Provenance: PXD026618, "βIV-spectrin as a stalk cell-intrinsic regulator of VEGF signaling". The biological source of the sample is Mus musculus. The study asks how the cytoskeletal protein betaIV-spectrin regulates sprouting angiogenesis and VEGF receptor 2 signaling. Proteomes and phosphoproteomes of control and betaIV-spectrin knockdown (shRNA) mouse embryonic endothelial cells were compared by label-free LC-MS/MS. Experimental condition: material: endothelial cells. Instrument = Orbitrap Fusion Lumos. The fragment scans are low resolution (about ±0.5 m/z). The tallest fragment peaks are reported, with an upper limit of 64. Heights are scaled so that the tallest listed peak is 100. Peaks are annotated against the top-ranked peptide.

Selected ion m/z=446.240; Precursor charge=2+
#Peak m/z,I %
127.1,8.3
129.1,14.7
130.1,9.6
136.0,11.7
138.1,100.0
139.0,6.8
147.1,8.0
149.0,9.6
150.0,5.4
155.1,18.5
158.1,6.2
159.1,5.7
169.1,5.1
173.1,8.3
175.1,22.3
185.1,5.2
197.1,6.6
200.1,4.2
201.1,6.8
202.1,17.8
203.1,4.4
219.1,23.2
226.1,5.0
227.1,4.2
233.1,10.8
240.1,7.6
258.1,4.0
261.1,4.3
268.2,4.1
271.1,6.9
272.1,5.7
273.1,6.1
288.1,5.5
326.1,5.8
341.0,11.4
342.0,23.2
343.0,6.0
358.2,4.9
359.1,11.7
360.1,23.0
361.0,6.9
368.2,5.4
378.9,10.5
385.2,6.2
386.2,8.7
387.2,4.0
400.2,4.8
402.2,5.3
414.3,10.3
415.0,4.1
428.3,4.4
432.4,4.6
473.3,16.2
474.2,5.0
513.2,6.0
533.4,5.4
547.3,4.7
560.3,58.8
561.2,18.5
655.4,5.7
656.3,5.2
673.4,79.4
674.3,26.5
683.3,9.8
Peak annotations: y1 +R 175.1; y2 +I 288.1; y3 +N 402.2; y4 +A 473.3; y5 +S 560.3; y6 +L 673.4; b2 +AM(+15.99) 219.1; y1-NH3 158.1; y2-NH3 271.1; y3-NH3 385.2; y6-H2O 655.4; b2-H2O 201.1; y4 M+1 474.2; y5 M+1 561.2; y6 M+1 674.3
Candidate: AM(+15.99)LSANIR
Estimated probability: 75%
Not ruled out: AM(+15.99)LSGQLR, 10%